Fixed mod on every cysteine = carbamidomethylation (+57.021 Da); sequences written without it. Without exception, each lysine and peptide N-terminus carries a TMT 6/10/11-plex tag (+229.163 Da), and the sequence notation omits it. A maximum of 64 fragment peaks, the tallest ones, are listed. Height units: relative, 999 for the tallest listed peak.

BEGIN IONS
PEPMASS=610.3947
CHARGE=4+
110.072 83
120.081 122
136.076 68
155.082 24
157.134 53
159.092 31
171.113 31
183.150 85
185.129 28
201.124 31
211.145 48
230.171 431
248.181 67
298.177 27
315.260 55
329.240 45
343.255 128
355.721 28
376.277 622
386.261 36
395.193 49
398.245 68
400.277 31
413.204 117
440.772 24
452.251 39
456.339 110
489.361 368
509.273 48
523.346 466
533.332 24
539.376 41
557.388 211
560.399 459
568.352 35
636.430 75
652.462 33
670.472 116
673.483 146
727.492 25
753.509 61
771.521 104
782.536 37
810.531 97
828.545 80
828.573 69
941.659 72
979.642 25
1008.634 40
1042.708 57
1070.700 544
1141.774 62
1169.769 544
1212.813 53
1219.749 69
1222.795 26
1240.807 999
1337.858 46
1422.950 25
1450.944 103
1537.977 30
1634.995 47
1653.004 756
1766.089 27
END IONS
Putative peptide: VAAKLEVAPISDIIAIK (prob. 0.99)
Modifications: only the fixed ones
Formula: C105[13C]12H203N22[15N]3O29
Calculated mass: 2437.5492 Da
Bonds covered: 15 of 16
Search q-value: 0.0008
Source protein: Electron transfer flavoprotein subunit alpha, mitochondrial (ETFA, P13804)
Taxon: Homo sapiens
Observed mass: 2437.550 Da
Stretches of unproven order: A3-K4
Annotated peaks:
y1: 376.28
y2: 489.36
y3: 560.40
y4: 673.48
b1: 329.24
b2: 400.28
b4: 828.57
b5: 941.66
b6: 1070.70
b7: 1169.77
b8: 1240.81
b9: 1337.86
b10: 1450.94
b11: 1537.98
b12: 1653.00
b13: 1766.09
b8-H2O: 1222.80
b12-H2O: 1635.00
a6: 1042.71
a7: 1141.77
a8: 1212.81
a10: 1422.95
int(IA-CO): 157.13
int(VA): 171.11
int(PI-CO): 183.15
int(IA): 185.13
int(IS): 201.12
int(PI): 211.15
int(PIS): 298.18
int(PISD): 413.20
intact tag: 230.17

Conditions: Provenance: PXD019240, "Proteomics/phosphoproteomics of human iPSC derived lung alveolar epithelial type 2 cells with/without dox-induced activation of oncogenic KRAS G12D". Organism(s): Homo sapiens. Conditions of this sample: strain: iPSC line with NKX2-1 GFP and SFTPC tdTomato reporters; material: iPSC-derived alveolar epithelial type 2 cells; genotype: doxycycline-inducible KRAS G12D in AAVS1; extract: whole proteome; tmt mix: doxycycline vs vehicle. The digesting enzyme was trypsin. The peptides were measured on Q Exactive HF-X. The software merged each recognised isotope cluster into one peak at charge 1.